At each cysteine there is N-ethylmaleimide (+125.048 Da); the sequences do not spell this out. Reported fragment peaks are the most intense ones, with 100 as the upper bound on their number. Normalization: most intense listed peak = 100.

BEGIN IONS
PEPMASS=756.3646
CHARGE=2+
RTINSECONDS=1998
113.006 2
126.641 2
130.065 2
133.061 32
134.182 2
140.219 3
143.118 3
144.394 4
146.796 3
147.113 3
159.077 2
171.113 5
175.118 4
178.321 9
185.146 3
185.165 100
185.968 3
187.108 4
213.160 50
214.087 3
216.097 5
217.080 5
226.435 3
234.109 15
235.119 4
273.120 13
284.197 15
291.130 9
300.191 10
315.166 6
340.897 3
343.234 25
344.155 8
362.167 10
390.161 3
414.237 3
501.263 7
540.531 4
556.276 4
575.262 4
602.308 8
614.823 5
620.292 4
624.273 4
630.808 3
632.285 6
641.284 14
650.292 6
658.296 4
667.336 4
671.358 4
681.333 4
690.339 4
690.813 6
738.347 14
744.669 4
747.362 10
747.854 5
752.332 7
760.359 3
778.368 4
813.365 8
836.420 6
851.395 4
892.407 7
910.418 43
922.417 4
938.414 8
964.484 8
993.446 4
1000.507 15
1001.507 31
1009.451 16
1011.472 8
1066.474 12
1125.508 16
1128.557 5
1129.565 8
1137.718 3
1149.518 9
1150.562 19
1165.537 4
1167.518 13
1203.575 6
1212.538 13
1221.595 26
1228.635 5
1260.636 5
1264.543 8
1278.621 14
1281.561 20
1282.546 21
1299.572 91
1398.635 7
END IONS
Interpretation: IVSSNTPHQWAGTN (prob. 99%)
Chemical formula: C65H98N20O22; Calculated monoisotopic mass: 1510.7165 Da; Precursor error: -1.2 ppm; Intensity explained: 67%; Measured neutral mass: 1510.715 Da; Termini: one end was not made by the enzyme
Ions assigned: {"185.17": "a2", "1299.57": "y12", "213.16": "b2", "910.42": "y8", "133.06": "y1", "1221.60": "b11", "1282.55": "y12-NH3", "1281.56": "y12-H2O", "1150.56": "b10", "1125.51": "y10", "234.11": "y2", "641.28": "y12-H2O²⁺", "1278.62": "b12", "1212.54": "y11", "273.12": "y3-H2O", "747.36": "prec-H2O²⁺", "362.17": "y4", "300.19": "b3", "291.13": "y3", "344.16": "y4-H2O", "964.48": "b9", "1011.47": "y9", "813.37": "y7", "602.31": "b6", "501.26": "b5", "892.41": "y8-H2O", "1398.64": "y13", "690.81": "y13-H2O²⁺", "650.29": "y12²⁺", "836.42": "b8", "217.08": "y2-NH3", "216.10": "y2-H2O", "747.85": "prec-NH3²⁺", "620.29": "int PHQWA", "993.45": "y9-H2O", "658.30": "y6-H2O", "690.34": "b13²⁺", "187.11": "int VS", "235.12": "int PH", "681.33": "b13-H2O²⁺", "630.81": "b12-H2O²⁺", "390.16": "int SSNT", "159.08": "int GT"}

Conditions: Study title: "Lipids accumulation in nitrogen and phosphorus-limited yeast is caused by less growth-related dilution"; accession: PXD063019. Species in the dataset: Yarrowia lipolytica and Rhodotorula toruloides. Sample conditions: strain: IFO0880; material: cells; method: label-free data-dependent acquisition, Orbitrap Fusion Lumos. Digestion was done with trypsin. Peptides were fragmented with HCD.